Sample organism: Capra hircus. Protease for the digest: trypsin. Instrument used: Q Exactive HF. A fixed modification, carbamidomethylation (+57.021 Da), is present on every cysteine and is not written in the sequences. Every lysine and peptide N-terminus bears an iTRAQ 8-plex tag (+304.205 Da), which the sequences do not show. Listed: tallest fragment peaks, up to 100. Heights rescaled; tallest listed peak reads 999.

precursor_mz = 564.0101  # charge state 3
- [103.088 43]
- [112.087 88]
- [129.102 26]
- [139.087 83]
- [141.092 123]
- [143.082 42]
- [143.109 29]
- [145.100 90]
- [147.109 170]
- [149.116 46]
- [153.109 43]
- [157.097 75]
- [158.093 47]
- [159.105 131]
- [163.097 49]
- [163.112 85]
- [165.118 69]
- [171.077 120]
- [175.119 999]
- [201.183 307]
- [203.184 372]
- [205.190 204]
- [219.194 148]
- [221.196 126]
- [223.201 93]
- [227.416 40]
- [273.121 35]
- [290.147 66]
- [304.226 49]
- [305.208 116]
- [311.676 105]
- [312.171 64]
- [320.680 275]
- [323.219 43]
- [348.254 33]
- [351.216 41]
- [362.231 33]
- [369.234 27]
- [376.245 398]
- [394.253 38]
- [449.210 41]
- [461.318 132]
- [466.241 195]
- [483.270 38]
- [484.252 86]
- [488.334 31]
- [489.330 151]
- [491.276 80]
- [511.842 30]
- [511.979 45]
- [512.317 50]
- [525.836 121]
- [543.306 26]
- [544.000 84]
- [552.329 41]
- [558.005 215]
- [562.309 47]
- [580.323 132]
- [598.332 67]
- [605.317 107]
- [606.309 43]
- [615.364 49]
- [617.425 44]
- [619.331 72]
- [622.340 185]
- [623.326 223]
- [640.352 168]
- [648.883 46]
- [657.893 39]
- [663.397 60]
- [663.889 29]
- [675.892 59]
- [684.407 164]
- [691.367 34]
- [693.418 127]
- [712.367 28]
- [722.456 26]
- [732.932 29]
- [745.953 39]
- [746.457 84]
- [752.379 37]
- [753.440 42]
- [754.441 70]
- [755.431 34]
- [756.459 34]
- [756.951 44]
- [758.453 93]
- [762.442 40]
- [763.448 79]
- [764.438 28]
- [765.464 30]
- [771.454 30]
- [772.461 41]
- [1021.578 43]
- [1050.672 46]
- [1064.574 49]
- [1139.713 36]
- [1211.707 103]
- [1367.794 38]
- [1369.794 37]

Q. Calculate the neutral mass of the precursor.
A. (m/z − 1.00728) × 3 = 1689.008 Da.

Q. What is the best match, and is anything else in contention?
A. ALKEPPRDR, probability 0.99

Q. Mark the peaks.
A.
175.119 → y1
376.245 → b1
320.680 → y5++
623.326 → y5-NH3
558.005 → p-H2O+++
466.241 → internal PPRD
622.340 → y5-H2O
640.352 → y5
489.330 → b2
461.318 → b3++
525.836 → b4++
311.676 → y5-H2O++
758.453 → b8++
112.087 → imm. R-NH3
290.147 → y2
312.171 → y5-NH3++
158.093 → y1-NH3
648.883 → y8-H2O++
1050.672 → b4
351.216 → internal PPR
657.893 → y8++
752.379 → y6-NH3
273.121 → y2-NH3
348.254 → a1
543.306 → y4